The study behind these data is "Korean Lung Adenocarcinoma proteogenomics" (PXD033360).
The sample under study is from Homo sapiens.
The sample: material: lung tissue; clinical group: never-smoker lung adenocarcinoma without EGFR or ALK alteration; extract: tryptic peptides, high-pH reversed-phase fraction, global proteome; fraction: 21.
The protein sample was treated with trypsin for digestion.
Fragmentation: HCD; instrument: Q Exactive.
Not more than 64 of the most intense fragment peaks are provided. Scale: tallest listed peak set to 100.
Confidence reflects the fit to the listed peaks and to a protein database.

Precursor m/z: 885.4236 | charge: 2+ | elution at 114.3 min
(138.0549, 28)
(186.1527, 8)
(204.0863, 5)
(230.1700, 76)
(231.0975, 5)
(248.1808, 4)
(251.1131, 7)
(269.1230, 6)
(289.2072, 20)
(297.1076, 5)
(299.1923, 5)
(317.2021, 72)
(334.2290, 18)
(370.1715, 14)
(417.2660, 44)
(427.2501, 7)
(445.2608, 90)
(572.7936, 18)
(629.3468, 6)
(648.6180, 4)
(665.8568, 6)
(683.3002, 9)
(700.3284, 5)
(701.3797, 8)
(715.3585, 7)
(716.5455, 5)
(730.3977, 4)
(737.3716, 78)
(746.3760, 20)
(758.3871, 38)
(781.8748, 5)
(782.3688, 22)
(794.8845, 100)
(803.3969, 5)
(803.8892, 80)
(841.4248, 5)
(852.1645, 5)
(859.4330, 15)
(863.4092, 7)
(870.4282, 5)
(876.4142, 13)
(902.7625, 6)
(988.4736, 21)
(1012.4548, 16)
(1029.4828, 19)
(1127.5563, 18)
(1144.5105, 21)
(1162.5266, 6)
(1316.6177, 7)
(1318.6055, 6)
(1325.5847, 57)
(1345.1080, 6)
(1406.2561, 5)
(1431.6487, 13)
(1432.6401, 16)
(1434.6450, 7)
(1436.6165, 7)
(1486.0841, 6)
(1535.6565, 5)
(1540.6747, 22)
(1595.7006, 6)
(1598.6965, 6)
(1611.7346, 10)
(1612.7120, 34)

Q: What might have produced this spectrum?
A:
- [+229.1629]-SQPSETERLTDDY 0.99

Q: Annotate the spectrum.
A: cleaved tag at 230.1700, int. ET at 231.0975, a1 at 289.2072, y2 at 297.1076, b1 at 317.2021, a2 at 417.2660, b2-H2O at 427.2501, b2 at 445.2608, b8²⁺ at 572.7936, b4 at 629.3468, int. PSETER at 700.3284, b11²⁺ at 737.3716, b5 at 758.3871, y6 at 782.3688, b12²⁺ at 794.8845, b6-H2O at 841.4248, b6 at 859.4330, p-H2O²⁺ at 876.4142, b7 at 988.4736, y8 at 1012.4548, b8-NH3 at 1127.5563, y11 at 1325.5847, y12-NH3 at 1436.6165

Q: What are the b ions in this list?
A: b1, b2, b4, b5, b6, b7, b8, b11 and b12.